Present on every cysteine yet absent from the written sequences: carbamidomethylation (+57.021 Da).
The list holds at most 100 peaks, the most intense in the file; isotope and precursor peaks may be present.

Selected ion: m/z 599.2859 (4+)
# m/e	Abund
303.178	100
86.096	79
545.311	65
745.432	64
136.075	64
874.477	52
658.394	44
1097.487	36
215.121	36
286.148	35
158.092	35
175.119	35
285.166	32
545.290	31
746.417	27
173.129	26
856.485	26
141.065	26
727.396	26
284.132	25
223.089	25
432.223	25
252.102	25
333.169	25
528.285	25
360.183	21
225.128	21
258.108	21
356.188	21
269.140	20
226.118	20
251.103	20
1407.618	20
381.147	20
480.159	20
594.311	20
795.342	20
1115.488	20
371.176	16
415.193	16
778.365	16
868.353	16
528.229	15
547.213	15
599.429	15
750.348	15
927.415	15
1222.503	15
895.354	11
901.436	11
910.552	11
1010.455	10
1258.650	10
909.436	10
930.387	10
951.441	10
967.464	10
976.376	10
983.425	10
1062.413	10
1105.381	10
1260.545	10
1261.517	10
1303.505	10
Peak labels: 303.178 is y2 | 86.096 is imm(L/I) | 545.311 is y4 | 745.432 is y6 | 136.075 is imm(Y) | 874.477 is y7 | 658.394 is y5 | 1097.487 is b10-H2O | 286.148 is y2-NH3 | 158.092 is a2 | 175.119 is y1 | 727.396 is y6-H2O | 432.223 is y3 | 528.285 is y4-NH3 | 251.103 is internal-SY | 1407.618 is b12 | 795.342 is b7-NH3 | 1115.488 is b10 | 415.193 is y3-NH3 | 528.229 is internal-ENHF | 927.415 is b8 | 1010.455 is b9-H2O | 1260.545 is b11-H2O | 1261.517 is b11-NH3
Top candidate: NAVENHFDTSYELESLLEQR 0.90
Mods: none
Elemental formula: C103H156N28O38
Monoisotopic mass: 2393.1135 Da
Error: +0.4 ppm
Matched intensity: 54%
Bond coverage: 10 of 19
Precursor neutral mass: 2393.114 Da
Order taken from the database: N1-D8, T9-S10, Y11-E12

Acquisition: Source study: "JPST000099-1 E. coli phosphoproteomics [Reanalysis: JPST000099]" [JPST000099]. The material is from Escherichia coli. Sample details: extract: phosphopeptide enrichment. Proteins were digested with trypsin. MS/MS acquired on TripleTOF 5600.